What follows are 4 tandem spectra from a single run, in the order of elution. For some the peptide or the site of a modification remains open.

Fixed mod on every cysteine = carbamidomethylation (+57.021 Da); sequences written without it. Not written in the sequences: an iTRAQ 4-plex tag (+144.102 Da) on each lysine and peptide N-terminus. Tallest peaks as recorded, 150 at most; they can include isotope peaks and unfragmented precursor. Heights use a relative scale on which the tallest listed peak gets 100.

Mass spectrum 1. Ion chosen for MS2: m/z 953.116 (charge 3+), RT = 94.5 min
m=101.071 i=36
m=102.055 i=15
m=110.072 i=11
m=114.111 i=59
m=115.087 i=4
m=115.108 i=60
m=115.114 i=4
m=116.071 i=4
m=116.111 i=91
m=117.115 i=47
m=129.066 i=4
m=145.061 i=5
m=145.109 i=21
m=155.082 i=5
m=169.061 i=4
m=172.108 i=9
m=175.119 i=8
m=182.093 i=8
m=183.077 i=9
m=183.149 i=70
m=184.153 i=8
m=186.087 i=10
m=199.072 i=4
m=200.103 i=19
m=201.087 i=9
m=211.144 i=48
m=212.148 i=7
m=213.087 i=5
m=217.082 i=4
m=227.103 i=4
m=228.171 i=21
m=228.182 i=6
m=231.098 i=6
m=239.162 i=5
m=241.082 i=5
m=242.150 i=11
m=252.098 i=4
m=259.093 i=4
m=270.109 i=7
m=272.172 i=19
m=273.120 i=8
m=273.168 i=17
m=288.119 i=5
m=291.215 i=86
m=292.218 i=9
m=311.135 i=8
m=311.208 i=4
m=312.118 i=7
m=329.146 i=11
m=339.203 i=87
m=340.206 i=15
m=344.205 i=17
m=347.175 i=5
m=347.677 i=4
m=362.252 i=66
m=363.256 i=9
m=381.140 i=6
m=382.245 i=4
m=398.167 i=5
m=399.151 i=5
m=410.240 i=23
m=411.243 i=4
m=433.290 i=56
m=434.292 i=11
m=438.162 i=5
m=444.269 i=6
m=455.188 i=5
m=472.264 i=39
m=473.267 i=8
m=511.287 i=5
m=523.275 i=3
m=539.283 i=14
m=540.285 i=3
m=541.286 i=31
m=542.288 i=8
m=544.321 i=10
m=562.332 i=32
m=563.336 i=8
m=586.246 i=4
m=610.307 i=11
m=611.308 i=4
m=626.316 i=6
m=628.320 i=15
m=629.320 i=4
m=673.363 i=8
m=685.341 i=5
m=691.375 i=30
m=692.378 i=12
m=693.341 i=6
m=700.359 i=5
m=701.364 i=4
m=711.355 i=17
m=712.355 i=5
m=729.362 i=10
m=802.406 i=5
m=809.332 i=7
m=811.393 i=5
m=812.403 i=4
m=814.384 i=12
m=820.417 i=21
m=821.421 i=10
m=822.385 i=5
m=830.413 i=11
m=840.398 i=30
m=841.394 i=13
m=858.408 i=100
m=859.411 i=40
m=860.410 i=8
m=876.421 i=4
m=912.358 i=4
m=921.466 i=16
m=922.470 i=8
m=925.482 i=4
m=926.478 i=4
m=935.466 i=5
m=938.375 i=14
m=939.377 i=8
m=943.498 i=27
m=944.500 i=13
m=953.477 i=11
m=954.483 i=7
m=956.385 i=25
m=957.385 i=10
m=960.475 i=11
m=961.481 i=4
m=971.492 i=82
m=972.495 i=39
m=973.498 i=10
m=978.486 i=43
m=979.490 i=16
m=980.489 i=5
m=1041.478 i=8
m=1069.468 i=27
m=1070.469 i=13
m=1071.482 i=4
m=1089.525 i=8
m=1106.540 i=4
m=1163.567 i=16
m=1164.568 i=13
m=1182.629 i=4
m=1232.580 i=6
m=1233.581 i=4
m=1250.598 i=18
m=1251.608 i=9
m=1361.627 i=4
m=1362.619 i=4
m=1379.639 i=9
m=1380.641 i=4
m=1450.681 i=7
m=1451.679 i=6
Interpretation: QAQS(ph)STEIPLQAESGQGTEEEAAK (fair, 80%); or QAQSS(ph)TEIPLQAESGQGTEEEAAK (speculative, 20%)
The doubt is over which residue is modified.
Peak identities (first sequence): 101.071 -> Q immonium, 102.055 -> E immonium, 114.111 -> tag reporter, 115.108 -> tag reporter, 115.114 -> tag reporter, 116.111 -> tag reporter, 117.115 -> tag reporter, 145.061 -> int(SG), 145.109 -> cleaved tag, 172.108 -> int(AQ-28), 183.077 -> int(AE-18), 183.149 -> int(IP-28), 184.153 -> int(IP-28) isotope, 186.087 -> int(GQ), 199.072 -> int(ES-18), 200.103 -> int(AQ), 201.087 -> int(AE), 211.144 -> int(IP), 212.148 -> int(IP) isotope, 213.087 -> int(TE-18), 217.082 -> int(ES), 231.098 -> int(TE), 241.082 -> int(EE-18), 242.150 -> int(LQ), 259.093 -> int(EE), 270.109 -> int(AES-18), 273.120 -> int(SGQ), 273.168 -> b1, 288.119 -> int(AES), 291.215 -> y1, 292.218 -> y1 isotope, 311.135 -> int(QAE-18), 329.146 -> int(QAE), 339.203 -> int(PLQ), 340.206 -> int(PLQ) isotope, 344.205 -> b2, 362.252 -> y2, 363.256 -> y2 isotope, 410.240 -> int(PLQA), 411.243 -> int(PLQA) isotope, 433.290 -> y3, 434.292 -> y3 isotope, 444.269 -> a3, 472.264 -> b3, 473.267 -> b3 isotope, 539.283 -> int(PLQAE), 540.285 -> int(PLQAE) isotope, 541.286 -> b4-98, 542.288 -> b4-98 isotope, 544.321 -> y4-18, 562.332 -> y4, 563.336 -> y4 isotope, 626.316 -> int(PLQAES), 628.320 -> b5-98, 629.320 -> b5-98 isotope, 673.363 -> y5-18, 691.375 -> y5, 692.378 -> y5 isotope, 729.362 -> b6-98, 802.406 -> y6-18, 809.332 -> b6-18, 820.417 -> y6, 821.421 -> y6 isotope, 858.408 -> b7-98, 859.411 -> b7-98 isotope, 860.410 -> b7-98 2nd isotope, 921.466 -> y7, 922.470 -> y7 isotope, 938.375 -> b7-18, 939.377 -> b7-18 isotope, 956.385 -> b7, 957.385 -> b7 isotope, 960.475 -> y8-18, 961.481 -> y8-18 isotope, 971.492 -> b8-98, 972.495 -> b8-98 isotope, 973.498 -> b8-98 2nd isotope, 978.486 -> y8, 979.490 -> y8 isotope, 980.489 -> y8 2nd isotope, 1041.478 -> a8, 1069.468 -> b8, 1070.469 -> b8 isotope, 1089.525 -> y9-17, 1106.540 -> y9, 1163.567 -> y10, 1164.568 -> y10 isotope, 1232.580 -> y11-18, 1233.581 -> y11-18 isotope, 1250.598 -> y11, 1251.608 -> y11 isotope, 1361.627 -> y12-18, 1362.619 -> y12-18 isotope, 1379.639 -> y12, 1380.641 -> y12 isotope, 1450.681 -> y13, 1451.679 -> y13 isotope

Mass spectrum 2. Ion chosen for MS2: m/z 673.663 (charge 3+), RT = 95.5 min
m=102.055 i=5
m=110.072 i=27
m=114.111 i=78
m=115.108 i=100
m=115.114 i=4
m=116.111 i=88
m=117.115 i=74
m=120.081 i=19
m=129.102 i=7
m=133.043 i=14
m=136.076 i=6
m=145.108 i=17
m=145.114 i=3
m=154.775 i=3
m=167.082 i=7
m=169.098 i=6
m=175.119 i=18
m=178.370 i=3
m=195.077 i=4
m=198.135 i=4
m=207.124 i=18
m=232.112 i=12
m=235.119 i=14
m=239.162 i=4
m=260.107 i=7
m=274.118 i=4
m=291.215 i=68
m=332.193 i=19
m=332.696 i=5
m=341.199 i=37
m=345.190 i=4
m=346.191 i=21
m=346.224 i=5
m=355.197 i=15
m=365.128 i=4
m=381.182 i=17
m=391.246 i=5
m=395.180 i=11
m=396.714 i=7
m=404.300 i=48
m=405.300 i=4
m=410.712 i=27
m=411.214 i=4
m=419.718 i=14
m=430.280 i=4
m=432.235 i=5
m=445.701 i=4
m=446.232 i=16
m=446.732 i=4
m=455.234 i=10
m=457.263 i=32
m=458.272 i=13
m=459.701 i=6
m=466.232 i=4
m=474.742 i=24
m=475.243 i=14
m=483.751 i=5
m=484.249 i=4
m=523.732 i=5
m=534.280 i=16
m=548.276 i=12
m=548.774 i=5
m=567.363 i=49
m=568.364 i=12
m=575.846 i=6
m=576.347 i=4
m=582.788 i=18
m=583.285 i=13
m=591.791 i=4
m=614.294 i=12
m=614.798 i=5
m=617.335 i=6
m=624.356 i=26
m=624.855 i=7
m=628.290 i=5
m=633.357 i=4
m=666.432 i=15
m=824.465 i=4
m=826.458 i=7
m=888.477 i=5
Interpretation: SRS(ph)PHEAGFCVYLK (fair, 75%); or S(ph)RSPHEAGFCVYLK (speculative, 20%)
The doubt is over which residue is modified.
Peak identities (first sequence): 102.055 -> E immonium, 110.072 -> H immonium, 114.111 -> tag reporter, 115.108 -> tag reporter, 115.114 -> tag reporter, 116.111 -> tag reporter, 117.115 -> tag reporter, 120.081 -> F immonium, 133.043 -> C(cam) immonium, 136.076 -> Y immonium, 145.108 -> cleaved tag, 207.124 -> int(PH-28), 232.112 -> int(CV-28), 235.119 -> int(PH), 260.107 -> int(CV), 291.215 -> y1, 346.191 -> b5-98^2, 365.128 -> int(GFC), 395.180 -> b5^2, 404.300 -> y2, 405.300 -> y2 isotope, 410.712 -> b6-98^2, 411.214 -> b6-98^2 isotope, 446.232 -> b7-98^2, 446.732 -> b7-98^2 isotope, 457.263 -> b3-98, 459.701 -> b6^2, 474.742 -> b8-98^2, 475.243 -> b8-98^2 isotope, 523.732 -> b8^2, 548.276 -> b9-98^2, 548.774 -> b9-98^2 isotope, 567.363 -> y3, 568.364 -> y3 isotope, 628.290 -> b10-98^2, 666.432 -> y4, 826.458 -> y5

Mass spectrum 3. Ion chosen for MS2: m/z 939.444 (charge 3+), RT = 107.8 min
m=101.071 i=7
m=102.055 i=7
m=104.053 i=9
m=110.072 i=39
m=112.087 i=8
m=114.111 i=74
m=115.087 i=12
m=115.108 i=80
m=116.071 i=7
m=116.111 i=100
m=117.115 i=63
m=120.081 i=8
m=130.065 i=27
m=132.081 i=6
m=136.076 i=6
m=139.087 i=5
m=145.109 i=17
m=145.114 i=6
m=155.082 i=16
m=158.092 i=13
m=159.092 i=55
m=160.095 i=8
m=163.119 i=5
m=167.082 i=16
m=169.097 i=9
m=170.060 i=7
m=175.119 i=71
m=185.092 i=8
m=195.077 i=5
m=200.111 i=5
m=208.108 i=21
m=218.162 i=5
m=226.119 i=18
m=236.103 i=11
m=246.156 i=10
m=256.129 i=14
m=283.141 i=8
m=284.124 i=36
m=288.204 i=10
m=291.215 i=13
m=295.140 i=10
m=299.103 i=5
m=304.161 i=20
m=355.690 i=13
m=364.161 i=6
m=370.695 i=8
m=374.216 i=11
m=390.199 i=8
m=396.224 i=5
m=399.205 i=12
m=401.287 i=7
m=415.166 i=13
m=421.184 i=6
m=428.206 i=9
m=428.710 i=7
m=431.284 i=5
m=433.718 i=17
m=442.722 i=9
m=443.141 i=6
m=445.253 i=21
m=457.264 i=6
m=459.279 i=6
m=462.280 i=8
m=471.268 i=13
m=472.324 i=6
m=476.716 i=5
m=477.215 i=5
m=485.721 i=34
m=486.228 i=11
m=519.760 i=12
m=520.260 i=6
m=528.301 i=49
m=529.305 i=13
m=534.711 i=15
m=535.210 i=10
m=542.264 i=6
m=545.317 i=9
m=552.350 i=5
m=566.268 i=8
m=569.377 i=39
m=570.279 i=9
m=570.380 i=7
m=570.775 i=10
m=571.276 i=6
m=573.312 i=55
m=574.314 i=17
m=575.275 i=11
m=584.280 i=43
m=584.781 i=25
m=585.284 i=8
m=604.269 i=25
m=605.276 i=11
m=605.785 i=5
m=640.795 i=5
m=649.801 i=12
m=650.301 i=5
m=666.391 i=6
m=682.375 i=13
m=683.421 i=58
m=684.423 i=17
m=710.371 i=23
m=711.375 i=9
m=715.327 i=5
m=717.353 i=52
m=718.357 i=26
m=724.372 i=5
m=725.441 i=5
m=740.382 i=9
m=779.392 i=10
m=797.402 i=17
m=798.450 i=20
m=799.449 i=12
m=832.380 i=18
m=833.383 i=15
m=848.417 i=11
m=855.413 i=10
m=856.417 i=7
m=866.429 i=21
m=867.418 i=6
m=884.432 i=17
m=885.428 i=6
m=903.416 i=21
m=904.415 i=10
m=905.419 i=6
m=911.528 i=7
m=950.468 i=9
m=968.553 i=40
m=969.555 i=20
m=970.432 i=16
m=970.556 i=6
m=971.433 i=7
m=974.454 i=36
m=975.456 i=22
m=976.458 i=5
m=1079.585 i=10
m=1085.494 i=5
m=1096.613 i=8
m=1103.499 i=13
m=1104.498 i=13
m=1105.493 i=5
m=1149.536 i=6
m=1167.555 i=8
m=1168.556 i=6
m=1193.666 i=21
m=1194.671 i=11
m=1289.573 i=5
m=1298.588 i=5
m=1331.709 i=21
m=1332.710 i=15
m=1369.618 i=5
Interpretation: TQAQHSSPGEMASS(ph)PQGLDNPALLR (fair, 80%); or TQAQHSSPGEMAS(ph)SPQGLDNPALLR (speculative, 15%)
The doubt is over which residue is modified.
Peak identities (first sequence): 101.071 -> Q immonium, 102.055 -> E immonium, 104.053 -> M immonium, 110.072 -> H immonium, 112.087 -> R-17 immonium, 114.111 -> tag reporter, 115.108 -> tag reporter, 116.111 -> tag reporter, 117.115 -> tag reporter, 145.109 -> cleaved tag, 155.082 -> int(PG), 158.092 -> y1-17, 167.082 -> int(SP-18), 169.097 -> int(PA), 175.119 -> y1, 185.092 -> int(SP), 218.162 -> a1, 226.119 -> int(PQ), 246.156 -> b1, 283.141 -> int(PQG), 284.124 -> int(PGE), 288.204 -> y2, 355.690 -> b5^2, 374.216 -> b2, 390.199 -> b6-18^2, 396.224 -> int(PQGL), 399.205 -> b6^2, 401.287 -> y3, 415.166 -> int(PGEM), 433.718 -> b7-18^2, 442.722 -> b7^2, 445.253 -> b3, 472.324 -> y4, 519.760 -> b9^2, 520.260 -> b9^2 isotope, 545.317 -> a4, 552.350 -> y5-17, 569.377 -> y5, 570.380 -> y5 isotope, 573.312 -> b4, 574.314 -> b4 isotope, 575.275 -> b10-18^2, 584.280 -> b10^2, 584.781 -> b10^2 isotope, 585.284 -> b10^2 2nd isotope, 640.795 -> b11-18^2, 649.801 -> b11^2, 650.301 -> b11^2 isotope, 666.391 -> y6-17, 682.375 -> a5, 683.421 -> y6, 684.423 -> y6 isotope, 710.371 -> b5, 711.375 -> b5 isotope, 779.392 -> b6-18, 797.402 -> b6, 798.450 -> y7, 799.449 -> y7 isotope, 866.429 -> b7-18, 884.432 -> b7, 885.428 -> b7 isotope, 911.528 -> y8, 968.553 -> y9, 969.555 -> y9 isotope, 970.556 -> y9 2nd isotope, 1079.585 -> y10-17, 1096.613 -> y10, 1149.536 -> b10-18, 1167.555 -> b10, 1168.556 -> b10 isotope, 1193.666 -> y11, 1194.671 -> y11 isotope, 1298.588 -> b11, 1369.618 -> b12

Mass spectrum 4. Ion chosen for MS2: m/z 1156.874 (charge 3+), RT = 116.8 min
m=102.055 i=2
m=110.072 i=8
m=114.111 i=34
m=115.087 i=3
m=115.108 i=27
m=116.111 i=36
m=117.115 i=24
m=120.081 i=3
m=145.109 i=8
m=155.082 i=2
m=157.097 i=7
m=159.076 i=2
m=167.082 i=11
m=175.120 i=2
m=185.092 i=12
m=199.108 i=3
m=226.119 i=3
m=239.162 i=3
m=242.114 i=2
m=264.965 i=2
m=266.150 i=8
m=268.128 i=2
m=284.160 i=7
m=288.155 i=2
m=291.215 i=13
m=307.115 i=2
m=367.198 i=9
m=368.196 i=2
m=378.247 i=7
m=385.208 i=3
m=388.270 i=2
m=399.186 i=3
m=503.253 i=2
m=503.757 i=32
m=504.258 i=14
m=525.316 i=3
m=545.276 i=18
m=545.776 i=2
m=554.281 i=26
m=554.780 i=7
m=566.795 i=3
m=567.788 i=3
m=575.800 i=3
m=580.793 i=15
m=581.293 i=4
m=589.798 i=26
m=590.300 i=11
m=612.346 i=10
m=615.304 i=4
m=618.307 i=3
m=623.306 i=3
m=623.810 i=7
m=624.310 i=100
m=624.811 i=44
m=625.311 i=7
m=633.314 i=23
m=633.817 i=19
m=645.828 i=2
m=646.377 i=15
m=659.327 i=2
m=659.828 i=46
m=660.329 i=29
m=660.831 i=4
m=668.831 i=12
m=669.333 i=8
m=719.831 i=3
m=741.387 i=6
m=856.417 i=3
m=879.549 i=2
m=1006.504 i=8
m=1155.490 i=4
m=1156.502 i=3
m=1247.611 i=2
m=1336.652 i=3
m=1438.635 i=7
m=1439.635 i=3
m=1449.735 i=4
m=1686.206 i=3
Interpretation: NKDSASDTASAIVPSVTPSVDS(ph)DDESFSK (tentative, 45%); or NKDSASDTASAIVPSVTPS(ph)VDSDDESFSK (tentative, 40%); or NKDSASDTASAIVPSVT(ph)PSVDSDDESFSK (speculative, 5%)
The doubt is over which residue is modified.
Peak identities (first sequence): 102.055 -> E immonium, 114.111 -> tag reporter, 115.108 -> tag reporter, 116.111 -> tag reporter, 117.115 -> tag reporter, 120.081 -> F immonium, 145.109 -> cleaved tag, 157.097 -> int(PS-28), 159.076 -> int(SA), 167.082 -> int(PS-18), 185.092 -> int(PS), 199.108 -> int(TP), 266.150 -> int(VPS-18), 284.160 -> int(VPS), 288.155 -> int(SVT), 291.215 -> y1, 378.247 -> y2, 385.208 -> int(PSVT), 399.186 -> int(PSVD), 503.757 -> b7^2, 504.258 -> b7^2 isotope, 525.316 -> y3, 545.276 -> b8-18^2, 545.776 -> b8-18^2 isotope, 554.281 -> b8^2, 554.780 -> b8^2 isotope, 580.793 -> b9-18^2, 581.293 -> b9-18^2 isotope, 589.798 -> b9^2, 590.300 -> b9^2 isotope, 612.346 -> y4, 624.310 -> b10-18^2, 624.811 -> b10-18^2 isotope, 625.311 -> b10-18^2 2nd isotope, 633.314 -> b10^2, 633.817 -> b10^2 isotope, 646.377 -> b3, 659.828 -> b11-18^2, 660.329 -> b11-18^2 isotope, 660.831 -> b11-18^2 2nd isotope, 668.831 -> b11^2, 669.333 -> b11^2 isotope, 719.831 -> y12-98^2, 741.387 -> y5, 856.417 -> y6, 1006.504 -> b7, 1247.611 -> b10-18, 1336.652 -> b11, 1438.635 -> y12-98, 1439.635 -> y12-98 isotope, 1449.735 -> b12

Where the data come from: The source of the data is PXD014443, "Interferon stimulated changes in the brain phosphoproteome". The biological material was derived from Mus musculus. The sample: material: primary astrocytes; extract: singly phosphorylated peptides; fraction: 2. Enzymatic digestion was performed using trypsin. For these measurements the instrument was Q Exactive.